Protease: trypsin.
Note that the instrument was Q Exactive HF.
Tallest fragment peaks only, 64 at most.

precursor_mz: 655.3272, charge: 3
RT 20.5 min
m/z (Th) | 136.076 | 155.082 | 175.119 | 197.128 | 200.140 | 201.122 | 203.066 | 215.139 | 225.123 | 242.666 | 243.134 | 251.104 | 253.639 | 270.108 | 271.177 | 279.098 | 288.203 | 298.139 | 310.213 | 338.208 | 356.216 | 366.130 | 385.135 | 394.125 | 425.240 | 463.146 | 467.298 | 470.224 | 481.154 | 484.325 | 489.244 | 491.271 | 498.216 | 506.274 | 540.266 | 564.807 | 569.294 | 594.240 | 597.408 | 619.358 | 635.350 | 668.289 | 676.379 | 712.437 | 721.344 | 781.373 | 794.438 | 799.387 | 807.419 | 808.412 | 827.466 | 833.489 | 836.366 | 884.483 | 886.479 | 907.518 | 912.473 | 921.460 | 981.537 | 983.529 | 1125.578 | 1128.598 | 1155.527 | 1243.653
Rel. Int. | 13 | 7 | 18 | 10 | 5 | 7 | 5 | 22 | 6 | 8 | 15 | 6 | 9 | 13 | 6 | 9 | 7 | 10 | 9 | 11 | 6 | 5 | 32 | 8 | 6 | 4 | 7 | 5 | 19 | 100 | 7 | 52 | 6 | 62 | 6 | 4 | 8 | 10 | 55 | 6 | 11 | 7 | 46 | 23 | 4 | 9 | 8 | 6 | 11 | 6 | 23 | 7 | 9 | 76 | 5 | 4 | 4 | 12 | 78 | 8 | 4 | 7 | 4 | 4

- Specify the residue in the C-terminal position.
  Arginine, R.

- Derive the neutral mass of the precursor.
  1962.960 Da. Working: subtract the proton mass 1.00728 from the m/z, then multiply by 3.

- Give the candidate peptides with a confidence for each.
  ELLSDYDFPGDDLPVIR
Assignment confidence: confident
Next best: nothing close

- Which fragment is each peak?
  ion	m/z
y1+	175.119
y2+	288.203
y4+	484.325
y4++	242.666
y5+	597.408
y6+	712.437
y7+	827.466
y8+	884.483
y9+	981.537
y9++	491.271
y10+	1128.598
y10++	564.807
b2+	243.134
b3+	356.216
b6+	721.344
b7+	836.366
y2-NH3+	271.177
y4-NH3+	467.298
b2-H2O+	225.123
b3-H2O+	338.208
b4-H2O+	425.240
b5-H2O+	540.266
a2+	215.139
PG internal	155.082
PV internal	197.128
LS internal	201.122
SD internal	203.066
DY-CO internal	251.104
PGD internal	270.108
DY internal	279.098
LPV internal	310.213
SDY internal	366.130
PGDD internal	385.135
DYD internal	394.125
SDYD internal	481.154
PGDDL internal	498.216
immonium Y	136.076